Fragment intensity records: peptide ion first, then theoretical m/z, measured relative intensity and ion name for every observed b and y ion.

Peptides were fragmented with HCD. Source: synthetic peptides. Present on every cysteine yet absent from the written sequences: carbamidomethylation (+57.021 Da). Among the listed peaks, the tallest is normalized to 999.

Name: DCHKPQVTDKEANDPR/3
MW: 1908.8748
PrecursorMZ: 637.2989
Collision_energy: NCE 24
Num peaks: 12
272.1717 759 y_2+
413.1238 10 b_3+
523.2491 20 y_9++
541.2188 40 b_4+
572.2787 10 y_5+
669.8090 10 b_11++
685.3389 20 y_12++
749.3864 10 y_13++
762.3490 40 b_13++
817.9159 10 y_14++
819.8625 999 b_14++
1081.4731 20 b_9+

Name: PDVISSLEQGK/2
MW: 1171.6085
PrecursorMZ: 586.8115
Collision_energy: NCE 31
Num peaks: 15
147.1128 190 y_1+
204.1343 110 y_2+
213.0870 979 b_2+
312.1554 969 b_3+
332.1928 140 y_3+
425.2395 210 b_4+
461.2354 110 y_4+
512.2715 80 b_5+
574.3195 90 y_5+
661.3515 270 y_6+
712.3876 40 b_7+
748.3835 999 y_7+
861.4677 539 y_8+
960.5360 340 y_9+
1075.5630 260 y_10+

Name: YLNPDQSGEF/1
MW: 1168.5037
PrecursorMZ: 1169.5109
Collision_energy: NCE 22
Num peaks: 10
391.1976 60 b_3+
567.2409 70 y_5+
603.2773 60 b_5+
682.2679 10 y_6+
731.3359 220 b_6+
779.3206 999 y_7+
818.3679 170 b_7+
875.3893 80 b_8+
893.3635 370 y_8+
1004.4319 320 b_9+

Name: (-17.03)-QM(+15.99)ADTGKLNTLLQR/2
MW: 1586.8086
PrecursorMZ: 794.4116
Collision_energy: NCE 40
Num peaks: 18
175.1190 759 y_1+
259.0747 500 b_2+
303.1775 210 y_2+
330.1118 170 b_3+
416.2616 270 y_3+
445.1388 60 b_4+
493.3113 130 y_8++
521.8220 60 y_9++
529.3456 170 y_4+
546.1865 70 b_5+
572.3458 100 y_10++
630.3933 300 y_5+
744.4363 699 y_6+
857.5203 999 y_7+
985.6153 190 y_8+
1042.6367 509 y_9+
1143.6844 220 y_10+
1258.7114 70 y_11+

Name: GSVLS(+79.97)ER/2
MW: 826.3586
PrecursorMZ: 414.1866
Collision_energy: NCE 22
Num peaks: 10
145.0608 300 b_2+
175.1190 190 y_1+
244.1292 260 b_3+
292.6256 100 y_4++
304.1616 200 y_2+
342.1598 999 y_5++
385.6758 120 y_6++
471.1599 849 y_3+
584.2440 989 y_4+
683.3124 539 y_5+

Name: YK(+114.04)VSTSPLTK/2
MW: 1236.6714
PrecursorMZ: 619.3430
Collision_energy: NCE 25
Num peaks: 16
147.1128 50 y_1+
248.1605 80 y_2+
406.2085 350 b_2+
458.2973 120 y_4+
505.2769 240 b_3+
537.8113 190 y_9++
545.3293 70 y_5+
592.3090 40 b_4+
646.3770 80 y_6+
693.3566 30 b_5+
733.4091 500 y_7+
780.3887 50 b_6+
832.4775 999 y_8+
990.5255 60 b_8+
1074.6154 20 y_9+
1091.5731 50 b_9+

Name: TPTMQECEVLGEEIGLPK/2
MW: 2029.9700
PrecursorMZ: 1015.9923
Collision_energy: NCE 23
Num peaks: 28
199.1077 50 b_2+
244.1656 999 y_2+
300.1554 50 b_3+
357.2496 110 y_3+
414.2711 360 y_4+
431.1959 150 b_4+
527.3552 110 y_5+
559.2545 200 b_5+
656.3978 180 y_6+
688.2971 240 b_6+
785.4404 60 y_7+
842.4618 559 y_8+
848.3277 40 b_7+
866.4182 40 y_15++
916.9421 110 y_16++
955.5459 330 y_9+
965.4684 210 y_17++
977.3703 60 b_8+
1054.6143 130 y_10+
1076.4387 290 b_9+
1183.6569 60 y_11+
1189.5228 310 b_10+
1343.6875 210 y_12+
1375.5868 50 b_12+
1472.7301 130 y_13+
1600.7887 60 y_14+
1617.7135 40 b_14+
1787.8190 120 b_16+

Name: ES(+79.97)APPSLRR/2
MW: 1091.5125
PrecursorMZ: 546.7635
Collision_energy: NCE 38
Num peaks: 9
175.1190 360 y_1+
314.6981 150 y_5++
331.2201 10 y_2+
363.2245 999 y_6++
398.7430 110 y_7++
444.3041 20 y_3+
531.3362 60 y_4+
628.3889 380 y_5+
725.4417 230 y_6+

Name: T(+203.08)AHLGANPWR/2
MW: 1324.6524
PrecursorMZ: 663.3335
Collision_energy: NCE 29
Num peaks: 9
175.1190 30 y_1+
458.2510 40 y_3+
475.7514 999 y_8++
511.2700 70 y_9++
572.2939 70 y_4+
643.3311 60 y_5+
700.3525 619 y_6+
813.4366 370 y_7+
950.4955 70 y_8+